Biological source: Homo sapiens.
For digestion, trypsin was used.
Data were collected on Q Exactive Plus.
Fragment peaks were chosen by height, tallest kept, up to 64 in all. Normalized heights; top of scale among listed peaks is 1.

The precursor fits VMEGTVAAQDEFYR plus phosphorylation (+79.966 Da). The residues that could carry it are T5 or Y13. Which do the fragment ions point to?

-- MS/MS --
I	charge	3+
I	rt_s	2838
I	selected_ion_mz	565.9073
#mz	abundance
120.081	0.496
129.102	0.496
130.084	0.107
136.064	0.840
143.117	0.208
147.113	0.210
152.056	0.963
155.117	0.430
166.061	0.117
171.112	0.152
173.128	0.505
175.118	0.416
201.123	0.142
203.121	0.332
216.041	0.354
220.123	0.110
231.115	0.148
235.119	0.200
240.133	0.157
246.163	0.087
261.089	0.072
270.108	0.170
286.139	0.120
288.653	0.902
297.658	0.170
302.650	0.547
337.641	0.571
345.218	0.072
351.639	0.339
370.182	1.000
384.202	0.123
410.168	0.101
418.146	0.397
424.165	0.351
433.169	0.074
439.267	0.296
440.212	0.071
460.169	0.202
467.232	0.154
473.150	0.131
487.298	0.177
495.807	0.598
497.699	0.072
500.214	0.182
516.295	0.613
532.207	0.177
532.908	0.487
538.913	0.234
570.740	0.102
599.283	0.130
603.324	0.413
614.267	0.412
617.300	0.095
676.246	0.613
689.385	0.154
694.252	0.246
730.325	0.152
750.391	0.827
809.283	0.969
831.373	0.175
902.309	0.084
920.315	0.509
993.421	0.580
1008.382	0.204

Modification site Y13, peptide VMEGTVAAQDEFY(+79.97)R. Supporting ion data: y2 at 418.146, y4 at 694.252 and y5 at 809.283. Fit: Y13, not T5.

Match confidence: 99%
Annotation: 120.081 -> imm(F) | 175.118 -> y1 | 203.121 -> a2 | 216.041 -> imm(Y(ph)) | 231.115 -> b2 | 418.146 -> y2 | 460.169 -> y6-H2O^2+ | 500.214 -> b5-H2O | 599.283 -> b6-H2O | 617.300 -> b6 | 676.246 -> y4-H2O | 694.252 -> y4 | 809.283 -> y5 | 920.315 -> y6-NH3 | 1008.382 -> y7